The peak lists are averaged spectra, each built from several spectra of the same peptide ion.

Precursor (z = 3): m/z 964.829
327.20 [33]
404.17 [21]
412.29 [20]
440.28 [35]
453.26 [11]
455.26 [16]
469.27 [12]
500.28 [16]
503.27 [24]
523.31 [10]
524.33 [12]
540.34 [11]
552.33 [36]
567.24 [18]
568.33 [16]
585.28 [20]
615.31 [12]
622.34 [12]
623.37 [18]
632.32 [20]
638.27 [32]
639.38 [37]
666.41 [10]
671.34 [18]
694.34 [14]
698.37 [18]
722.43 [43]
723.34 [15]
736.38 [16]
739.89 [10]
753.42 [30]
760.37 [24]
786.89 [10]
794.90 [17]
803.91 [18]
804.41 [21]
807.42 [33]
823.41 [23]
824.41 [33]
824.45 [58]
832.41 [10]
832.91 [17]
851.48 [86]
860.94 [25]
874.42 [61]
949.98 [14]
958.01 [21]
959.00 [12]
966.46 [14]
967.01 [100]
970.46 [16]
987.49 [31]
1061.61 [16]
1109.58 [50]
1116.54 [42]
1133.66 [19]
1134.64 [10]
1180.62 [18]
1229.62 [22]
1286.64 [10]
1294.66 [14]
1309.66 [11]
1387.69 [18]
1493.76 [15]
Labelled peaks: 453.26 -> b4 | 503.27 -> y4 | 524.33 -> a5 | 552.33 -> b5 | 615.31 -> y10++ | 623.37 -> b6 | 632.32 -> y5 | 694.34 -> y12++ | 722.43 -> b7 | 760.37 -> y6 | 851.48 -> b8 | 874.42 -> y7 | 970.46 -> y8-NH3 | 987.49 -> y8 | 1061.61 -> b10 | 1116.54 -> y9 | 1229.62 -> y10 | 1286.64 -> y11 | 1387.69 -> y12
Call: IPEIVAVEPIADEETGLELNQENIEK
How sure: near certain
Formula: C126H206N30O47
Theoretical neutral mass: 2891.4652 Da
Residues the ladder does not order: I1-I4, P9-I10, A11-E14, N23-K26

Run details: The sample originates from Zea mays. MS/MS fragmentation: CID.